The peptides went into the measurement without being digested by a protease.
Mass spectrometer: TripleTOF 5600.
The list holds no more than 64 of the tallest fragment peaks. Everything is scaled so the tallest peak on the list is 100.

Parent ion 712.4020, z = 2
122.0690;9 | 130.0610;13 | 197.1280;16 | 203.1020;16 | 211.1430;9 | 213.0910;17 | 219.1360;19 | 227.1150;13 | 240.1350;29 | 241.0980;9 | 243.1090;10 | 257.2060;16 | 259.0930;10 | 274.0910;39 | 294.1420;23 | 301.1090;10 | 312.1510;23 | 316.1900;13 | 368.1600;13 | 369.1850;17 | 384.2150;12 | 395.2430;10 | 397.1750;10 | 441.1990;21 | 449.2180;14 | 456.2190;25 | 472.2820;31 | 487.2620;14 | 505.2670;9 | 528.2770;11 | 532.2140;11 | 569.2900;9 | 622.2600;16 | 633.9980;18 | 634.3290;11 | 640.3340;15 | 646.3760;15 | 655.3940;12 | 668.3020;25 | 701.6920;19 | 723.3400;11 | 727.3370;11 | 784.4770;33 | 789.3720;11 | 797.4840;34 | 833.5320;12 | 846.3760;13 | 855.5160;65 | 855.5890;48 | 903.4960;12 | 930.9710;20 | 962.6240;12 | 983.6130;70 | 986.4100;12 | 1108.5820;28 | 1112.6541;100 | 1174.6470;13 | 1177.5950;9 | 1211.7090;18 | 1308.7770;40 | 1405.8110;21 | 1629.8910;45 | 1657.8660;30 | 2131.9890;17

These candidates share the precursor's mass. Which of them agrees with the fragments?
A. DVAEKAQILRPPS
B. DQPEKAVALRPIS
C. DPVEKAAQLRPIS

Option C: DPVEKAAQLRPIS. How many b and y ions match? 2 for A, 5 for B and 14 for C.

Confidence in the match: secure, 99%
Interpreted peaks:
219.1360	y2
316.1900	y3
472.2820	y4
784.4770	y7
855.5160	y8
983.6130	y9
1112.6541	y10
1211.7090	y11
1308.7770	y12
213.0910	b2
312.1510	b3
441.1990	b4
569.2900	b5
640.3340	b6
646.3760	y12-NH3++
294.1420	b3-H2O
197.1280	int. PV
211.1430	int. PI